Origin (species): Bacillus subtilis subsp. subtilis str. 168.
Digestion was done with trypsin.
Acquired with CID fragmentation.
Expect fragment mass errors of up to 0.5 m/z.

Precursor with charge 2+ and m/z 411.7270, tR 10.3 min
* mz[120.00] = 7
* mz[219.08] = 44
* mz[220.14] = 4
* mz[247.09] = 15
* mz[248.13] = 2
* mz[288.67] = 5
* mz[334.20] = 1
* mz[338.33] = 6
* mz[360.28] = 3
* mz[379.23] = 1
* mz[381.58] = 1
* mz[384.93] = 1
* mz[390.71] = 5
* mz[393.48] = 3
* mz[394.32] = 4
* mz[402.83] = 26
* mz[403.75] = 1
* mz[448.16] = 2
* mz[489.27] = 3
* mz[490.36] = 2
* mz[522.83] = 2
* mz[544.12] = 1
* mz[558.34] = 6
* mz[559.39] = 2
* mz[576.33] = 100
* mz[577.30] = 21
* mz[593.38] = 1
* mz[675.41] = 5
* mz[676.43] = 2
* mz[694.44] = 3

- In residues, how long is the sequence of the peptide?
  Its length is 7 residues.

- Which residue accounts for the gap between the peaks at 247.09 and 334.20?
  Taking the difference yields 87.11, in agreement with serine (S), residue mass 87.03.

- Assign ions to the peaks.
  360.28: y3 +RGK; 489.27: y4 +E; 576.33: y5 +S; 288.67: y5(2+); 675.41: y6 +V; 338.33: y6(2+); 247.09: b2 +FV; 334.20: b3 +S; 558.34: y5-18; 219.08: a2; 402.83: p-18(2+); 490.36: y4 iso1; 577.30: y5 iso1

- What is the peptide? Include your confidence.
  #1 FVSERGK	confident, 99%

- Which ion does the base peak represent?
  m/z 576.33 is labelled y5, which refers to the last 5 residues (SERGK), charge 1+.

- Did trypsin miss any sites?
  The sequence shows 1: after R5.

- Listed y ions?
  y3, y4, y5 and y6.